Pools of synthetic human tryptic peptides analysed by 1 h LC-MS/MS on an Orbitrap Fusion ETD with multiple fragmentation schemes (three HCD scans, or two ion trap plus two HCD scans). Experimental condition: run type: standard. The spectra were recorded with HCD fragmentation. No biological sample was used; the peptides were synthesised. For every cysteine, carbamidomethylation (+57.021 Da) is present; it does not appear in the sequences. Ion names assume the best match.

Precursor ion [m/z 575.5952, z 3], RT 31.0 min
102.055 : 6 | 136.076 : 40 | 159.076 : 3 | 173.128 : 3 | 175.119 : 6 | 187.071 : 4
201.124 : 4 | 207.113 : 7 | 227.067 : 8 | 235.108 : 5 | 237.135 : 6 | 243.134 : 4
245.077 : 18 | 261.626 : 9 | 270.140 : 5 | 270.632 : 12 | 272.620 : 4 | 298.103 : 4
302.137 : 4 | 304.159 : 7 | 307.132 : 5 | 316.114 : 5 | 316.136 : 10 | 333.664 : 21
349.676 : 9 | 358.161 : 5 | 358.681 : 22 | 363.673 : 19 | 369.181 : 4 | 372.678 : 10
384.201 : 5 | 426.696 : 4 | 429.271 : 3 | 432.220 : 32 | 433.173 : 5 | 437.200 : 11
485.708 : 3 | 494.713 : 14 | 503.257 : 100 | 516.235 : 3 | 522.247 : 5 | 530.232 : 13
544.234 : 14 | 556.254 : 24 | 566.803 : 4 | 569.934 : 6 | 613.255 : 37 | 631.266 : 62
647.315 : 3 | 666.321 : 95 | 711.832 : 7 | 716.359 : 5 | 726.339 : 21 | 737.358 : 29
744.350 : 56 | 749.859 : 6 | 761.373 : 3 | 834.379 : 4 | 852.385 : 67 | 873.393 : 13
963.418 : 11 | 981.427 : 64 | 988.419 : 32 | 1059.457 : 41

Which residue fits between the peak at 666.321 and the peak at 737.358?
Gap: 71.037 | Match: alanine (A) | Residue mass: 71.037

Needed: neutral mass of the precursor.
1723.764 Da = 3 × (m/z − 1.00728).

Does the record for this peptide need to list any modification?
Nope.

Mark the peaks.
102.055  imm E
136.076  imm Y
159.076  internal DA-28
173.128  internal SI-28
175.119  y1
187.071  internal DA
201.124  internal SI
207.113  internal AY-28
227.067  internal ED-18
235.108  internal AY
237.135  b2
243.134  internal IE
245.077  internal ED
272.620  b4^2+
298.103  internal EDA-18
304.159  y2
307.132  b5-18^2+
316.114  internal EDA
316.136  b5^2+
333.664  y5^2+
358.161  internal IED
363.673  b6-18^2+
369.181  y6^2+
372.678  b6^2+
384.201  b3
426.696  y7^2+
432.220  y3
437.200  b7^2+
485.708  b8-18^2+
494.713  b8^2+
503.257  y4
516.235  a4
530.232  b9^2+
544.234  b4
613.255  b5-18
631.266  b5
666.321  y5
716.359  a6
726.339  b6-18
737.358  y6
744.350  b6
834.379  y7-18
852.385  y7
873.393  b7
963.418  y8-18
981.427  y8
988.419  b8
1059.457  b9

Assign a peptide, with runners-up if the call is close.
HVFCSIEDAYAQER (high, 99%)

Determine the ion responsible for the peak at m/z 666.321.
At m/z 666.321: y5, corresponding to the last 5 residues (YAQER), charge 1+.

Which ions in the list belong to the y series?
y1, y2, y3, y4, y5, y6, y7 and y8.

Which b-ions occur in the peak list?
b2, b3, b4, b5, b6, b7, b8 and b9.